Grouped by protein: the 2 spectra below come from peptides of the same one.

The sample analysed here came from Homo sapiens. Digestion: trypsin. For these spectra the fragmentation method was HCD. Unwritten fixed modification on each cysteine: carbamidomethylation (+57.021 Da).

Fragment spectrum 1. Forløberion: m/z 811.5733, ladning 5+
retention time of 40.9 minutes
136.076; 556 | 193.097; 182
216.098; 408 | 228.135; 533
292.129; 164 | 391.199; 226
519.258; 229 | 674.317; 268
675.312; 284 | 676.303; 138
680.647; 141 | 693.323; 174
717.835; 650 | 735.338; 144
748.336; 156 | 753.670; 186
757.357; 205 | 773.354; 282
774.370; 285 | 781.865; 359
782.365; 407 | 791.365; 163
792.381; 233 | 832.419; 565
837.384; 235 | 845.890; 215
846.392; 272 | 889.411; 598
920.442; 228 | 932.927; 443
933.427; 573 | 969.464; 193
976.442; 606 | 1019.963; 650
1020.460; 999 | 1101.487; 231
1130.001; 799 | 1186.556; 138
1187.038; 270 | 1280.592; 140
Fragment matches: 832.419 y7, 969.464 y8, 674.317 y11 2+, 717.835 y12 2+, 781.865 y13 2+, 845.890 y14 2+, 889.411 y15 2+, 932.927 y16 2+, 976.442 y17 2+, 1019.963 y18 2+, 1101.487 y19 2+, 1130.001 y20 2+, 753.670 y20 3+, 1186.556 y21 2+, 791.365 y21 3+, 1280.592 y23 2+, 228.135 b2, 391.199 b3, 519.258 b4, 693.323 b6, 792.381 b7, 920.442 b8, 773.354 y13-NH3 2+, 837.384 y14-NH3 2+, 675.312 b6-H2O, 676.303 b6-NH3, 774.370 b7-H2O, 216.098 int QS, 292.129 int YQ, 136.076 Imm-Y, 782.365 y13 2+ M+1, 846.392 y14 2+ M+1, 933.427 y16 2+ M+1, 1020.460 y18 2+ M+1
Match: LNYQSSVQGSSQSQSTLGYSSSSQQSSQYHPSHQAHR [confident, 99%]

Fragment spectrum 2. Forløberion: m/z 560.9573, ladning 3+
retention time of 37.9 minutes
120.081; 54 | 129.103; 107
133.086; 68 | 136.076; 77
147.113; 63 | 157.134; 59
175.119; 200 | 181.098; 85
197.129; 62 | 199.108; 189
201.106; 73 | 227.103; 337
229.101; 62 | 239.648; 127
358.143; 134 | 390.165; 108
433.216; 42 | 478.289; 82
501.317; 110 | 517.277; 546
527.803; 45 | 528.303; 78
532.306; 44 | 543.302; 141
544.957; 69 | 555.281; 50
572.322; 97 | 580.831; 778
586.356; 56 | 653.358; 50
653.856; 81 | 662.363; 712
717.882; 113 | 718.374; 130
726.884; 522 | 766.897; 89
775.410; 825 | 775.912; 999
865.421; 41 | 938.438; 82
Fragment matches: 175.119 y1, 478.289 y3, 239.648 y3 2+, 532.306 y8 2+, 580.831 y9 2+, 662.363 y10 2+, 726.884 y11 2+, 775.410 y12 2+, 517.277 y12 3+, 229.101 b2, 358.143 b3, 572.322 y9-NH3 2+, 653.358 y10-H2O 2+, 653.856 y10-NH3 2+, 717.882 y11-H2O 2+, 718.374 y11-NH3 2+, 766.897 y12-NH3 2+, 201.106 a2, 555.281 p-NH3 3+, 181.098 int PT-H2O, 199.108 int PT, 227.103 int PE, 390.165 int PEY, 120.081 Imm-F, 136.076 Imm-Y, 775.912 y12 2+ M+1
Match: MPEYPTLQKDFRR [confident, 99%]

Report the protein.
Cyclin-dependent kinase 19 (CDK19, Q9BWU1).

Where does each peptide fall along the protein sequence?
MPEYPTLQKDFRR (273-285), LNYQSSVQGSSQSQSTLGYSSSSQQSSQYHPSHQAHR (465-501).

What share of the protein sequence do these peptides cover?
10% coverage, from 50 of 502 residues.